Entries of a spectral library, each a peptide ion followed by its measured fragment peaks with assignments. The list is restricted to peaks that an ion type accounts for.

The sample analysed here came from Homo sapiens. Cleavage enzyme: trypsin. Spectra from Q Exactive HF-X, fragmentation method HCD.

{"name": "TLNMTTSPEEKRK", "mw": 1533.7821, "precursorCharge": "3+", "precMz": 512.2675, "ions": [[112.087, 38, "immonium R-NH3"], [129.102, 463, "y1-H2O"], [130.087, 99, "y1-NH3"], [147.113, 199, "y1"], [187.144, 999, "a2"], [215.138, 203, "b2"], [329.181, 51, "b3"], [393.724, 74, "y6++"], [437.245, 37, "y7++"], [487.763, 53, "y8++"], [506.599, 39, "precursor-NH3+++"], [538.290, 133, "y9++"], [603.809, 89, "y10++"], [652.316, 69, "y11-NH3++"], [660.832, 259, "y11++"], [786.444, 137, "y6"], [873.469, 71, "y7"], [974.514, 70, "y8"], [1075.572, 85, "y9"]]}
Assignment confidence: 99%

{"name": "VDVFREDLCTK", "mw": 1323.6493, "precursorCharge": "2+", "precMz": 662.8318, "ions": [[102.055, 91, "immonium E"], [120.081, 364, "immonium F"], [129.102, 999, "y1-H2O"], [129.113, 47, "immonium R"], [130.086, 266, "y1-NH3"], [147.113, 501, "y1"], [187.107, 69, "a2"], [215.103, 126, "b2"], [230.151, 52, "y2-H2O"], [248.160, 271, "y2"], [351.167, 101, "y3"], [464.253, 100, "y4"], [555.785, 282, "y9++"], [613.298, 54, "y10++"], [653.826, 99, "precursor-H2O++"], [861.410, 243, "b7"], [974.495, 103, "b8"], [1049.505, 49, "a9"], [1077.498, 143, "b9"], [1178.539, 76, "b10"]]}
Assignment confidence: 99%

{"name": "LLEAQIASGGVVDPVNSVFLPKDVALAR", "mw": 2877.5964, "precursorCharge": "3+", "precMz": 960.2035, "ions": [[199.180, 317, "a2"], [200.103, 202, "internal AQ"], [214.155, 89, "internal QI-CO"], [227.175, 440, "b2"], [242.149, 90, "internal QI"], [243.132, 116, "internal LE"], [301.150, 133, "internal VNS"], [311.135, 164, "internal EAQ-H2O"], [311.172, 107, "internal PVN"], [313.186, 198, "internal AQI"], [314.169, 131, "internal LEA"], [329.145, 288, "internal EAQ"], [356.218, 312, "b3"], [427.255, 262, "b4"], [430.281, 71, "y4"], [442.230, 284, "internal LEAQ"], [527.320, 90, "a5"], [529.346, 183, "y5"], [538.289, 107, "b5-NH3"], [555.314, 499, "b5"], [644.367, 96, "y6"], [668.398, 243, "b6"], [715.412, 87, "y13++"], [739.431, 116, "b7"], [813.471, 999, "y15++"], [826.466, 71, "b8"], [869.519, 879, "y8"], [870.982, 265, "y16++"], [871.491, 320, "y16++ isotope"], [920.516, 277, "y17++"], [970.060, 79, "y18++"], [982.605, 250, "y9"], [998.568, 121, "y19++"], [1027.079, 296, "y20++"], [1070.592, 458, "y21++"], [1097.601, 107, "y22-NH3++"], [1106.113, 569, "y22++"], [1129.671, 476, "y10"], [1162.658, 200, "y23++"], [1228.737, 129, "y11"], [1315.771, 167, "y12"], [1429.813, 223, "y13"], [1625.932, 390, "y15"], [1740.966, 181, "y16"], [1840.044, 71, "y17"]]}
Assignment confidence: 99%